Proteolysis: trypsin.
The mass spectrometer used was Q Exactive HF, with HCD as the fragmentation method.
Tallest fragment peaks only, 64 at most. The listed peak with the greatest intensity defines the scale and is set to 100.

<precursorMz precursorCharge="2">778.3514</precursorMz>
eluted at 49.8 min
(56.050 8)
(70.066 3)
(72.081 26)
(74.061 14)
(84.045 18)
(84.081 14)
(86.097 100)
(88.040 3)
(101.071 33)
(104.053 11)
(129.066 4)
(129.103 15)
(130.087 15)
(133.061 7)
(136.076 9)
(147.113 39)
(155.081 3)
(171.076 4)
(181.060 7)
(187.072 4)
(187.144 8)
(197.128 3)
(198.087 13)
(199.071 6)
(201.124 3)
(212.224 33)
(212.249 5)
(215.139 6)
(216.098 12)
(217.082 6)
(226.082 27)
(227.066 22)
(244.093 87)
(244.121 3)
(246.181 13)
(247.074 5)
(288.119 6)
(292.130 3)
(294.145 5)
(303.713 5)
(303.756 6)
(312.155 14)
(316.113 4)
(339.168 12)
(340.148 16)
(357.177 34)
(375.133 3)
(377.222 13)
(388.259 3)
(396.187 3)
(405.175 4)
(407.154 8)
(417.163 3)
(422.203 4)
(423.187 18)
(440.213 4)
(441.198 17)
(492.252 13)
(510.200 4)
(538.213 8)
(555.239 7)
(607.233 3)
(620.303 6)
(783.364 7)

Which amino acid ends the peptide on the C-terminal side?
Lysine, written K.

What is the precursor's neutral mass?
1554.688 Da, the result of (m/z minus 1.00728) times 2.

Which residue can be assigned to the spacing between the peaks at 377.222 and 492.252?
A difference of 115.030 is observed; it matches aspartate (D), residue mass 115.027.

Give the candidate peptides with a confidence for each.
* QDLTDAEYQDMVK	firm

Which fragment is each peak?
- 72.08: immonium V
- 74.06: immonium T
- 84.05: immonium E-H2O
- 84.08: immonium K-NH3
- 86.10: immonium L/I
- 88.04: immonium D
- 101.07: a1
- 104.05: immonium M
- 129.10: y1-H2O
- 130.09: y1-NH3
- 136.08: immonium Y
- 147.11: y1
- 187.07: int(DA)
- 187.14: int(LT-CO)
- 197.13: int(LT-H2O)
- 199.07: int(TD-H2O)
- 215.14: int(LT)
- 216.10: a2
- 217.08: int(TD)
- 226.08: b2-H2O
- 227.07: b2-NH3
- 244.09: b2
- 246.18: y2
- 247.07: int(DM)
- 288.12: int(TDA)
- 292.13: int(YQ)
- 316.11: int(DAE)
- 339.17: b3-H2O
- 340.15: b3-NH3
- 357.18: b3
- 375.13: int(QDM)
- 377.22: y3
- 407.15: int(YQD)
- 417.16: int(TDAE)
- 440.21: b4-H2O
- 441.20: b4-NH3
- 492.25: y4
- 555.24: b5-H2O
- 620.30: y5
- 783.36: y6

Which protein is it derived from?
Glucose-6-phosphate 1-dehydrogenase (zwf, A0ABN9YYD4), residues 48 to 60.

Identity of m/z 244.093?
It is b2 at m/z 244.093: the first 2 residues (QD), charge 1+.

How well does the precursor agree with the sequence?
Calculation gives m/z 778.3509, hence an error of +0.7 ppm.

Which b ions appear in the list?
b2 and b3.